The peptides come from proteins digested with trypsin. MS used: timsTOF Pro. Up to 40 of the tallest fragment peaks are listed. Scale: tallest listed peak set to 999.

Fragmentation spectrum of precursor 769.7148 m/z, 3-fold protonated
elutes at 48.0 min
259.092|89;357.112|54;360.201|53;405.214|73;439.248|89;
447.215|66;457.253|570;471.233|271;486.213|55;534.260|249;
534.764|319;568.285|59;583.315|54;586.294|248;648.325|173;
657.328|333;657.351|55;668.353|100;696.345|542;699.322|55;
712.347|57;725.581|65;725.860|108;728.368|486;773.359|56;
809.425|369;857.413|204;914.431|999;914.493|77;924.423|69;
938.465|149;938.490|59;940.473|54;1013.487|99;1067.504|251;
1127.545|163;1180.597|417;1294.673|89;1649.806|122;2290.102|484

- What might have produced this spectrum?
  RAGADPQIEELNVGEAAEPQGR [high]

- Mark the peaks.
  259.092 (internal-EE), 360.201 (y3), 405.214 (b8 2+), 457.253 (y4), 471.233 (b5), 534.260 (b10 2+), 534.764 (b10 2+ iso1), 568.285 (b6), 586.294 (y5), 657.328 (y6), 696.345 (b7), 725.860 (b14 2+), 728.368 (y7), 809.425 (b8), 857.413 (y8), 914.431 (y9), 938.465 (b9), 1013.487 (y10), 1067.504 (b10), 1127.545 (y11), 1180.597 (b11)